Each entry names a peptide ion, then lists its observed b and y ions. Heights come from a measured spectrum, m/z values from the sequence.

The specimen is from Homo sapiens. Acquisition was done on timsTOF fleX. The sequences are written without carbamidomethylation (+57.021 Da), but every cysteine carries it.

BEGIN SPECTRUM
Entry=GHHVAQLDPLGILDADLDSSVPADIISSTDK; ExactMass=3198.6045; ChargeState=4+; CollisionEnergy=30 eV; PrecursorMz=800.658
858.422 / 6 = b8
878.447 / 8 = y8
883.465 / 55 = b17^2
949.484 / 28 = y9
981.481 / 36 = y19^2
984.495 / 32 = b19^2
1028.011 / 54 = b20^2
1038.023 / 34 = y20^2
1046.536 / 100 = y10
1066.534 / 31 = y21^2
1068.558 / 39 = b10
1077.545 / 40 = b21^2
END SPECTRUM

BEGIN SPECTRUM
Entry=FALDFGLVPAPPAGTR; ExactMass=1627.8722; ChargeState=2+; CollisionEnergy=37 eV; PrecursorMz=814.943
594.292 / 94 = b5
651.314 / 20 = b6
863.466 / 55 = b8
865.489 / 88 = y9
978.573 / 65 = y10
1031.556 / 73 = b10
1035.595 / 100 = y11
1182.663 / 67 = y12
END SPECTRUM

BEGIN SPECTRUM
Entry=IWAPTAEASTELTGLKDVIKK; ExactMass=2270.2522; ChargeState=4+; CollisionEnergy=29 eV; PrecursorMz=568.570
769.388 / 75 = b7
900.588 / 78 = y8
902.507 / 78 = y17^2
951.033 / 45 = y18^2
986.552 / 98 = y19^2
1001.635 / 100 = y9
1114.719 / 45 = y10
END SPECTRUM

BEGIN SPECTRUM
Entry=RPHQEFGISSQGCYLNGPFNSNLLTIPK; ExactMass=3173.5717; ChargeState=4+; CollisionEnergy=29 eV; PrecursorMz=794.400
764.430 / 60 = y14^2
824.370 / 13 = b14^2
852.411 / 62 = b7
880.912 / 14 = b15^2
885.540 / 55 = y8
925.977 / 14 = y16^2
937.934 / 21 = b16^2
954.488 / 35 = y17^2
966.445 / 60 = b17^2
999.583 / 100 = y9
1052.527 / 56 = b9
1088.505 / 84 = b19^2
END SPECTRUM

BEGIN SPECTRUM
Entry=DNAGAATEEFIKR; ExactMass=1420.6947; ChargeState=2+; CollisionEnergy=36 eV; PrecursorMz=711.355
821.452 / 9 = y6
922.499 / 51 = y7
993.536 / 100 = y8
1006.411 / 20 = b10
1064.573 / 39 = y9
1119.495 / 30 = b11
1121.595 / 49 = y10
1192.632 / 36 = y11
END SPECTRUM

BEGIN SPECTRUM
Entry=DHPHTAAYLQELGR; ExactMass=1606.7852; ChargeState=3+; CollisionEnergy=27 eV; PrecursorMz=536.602
878.473 / 14 = y7
893.390 / 59 = b8
949.510 / 65 = y8
1006.474 / 100 = b9
1020.547 / 45 = y9
1121.595 / 14 = y10
END SPECTRUM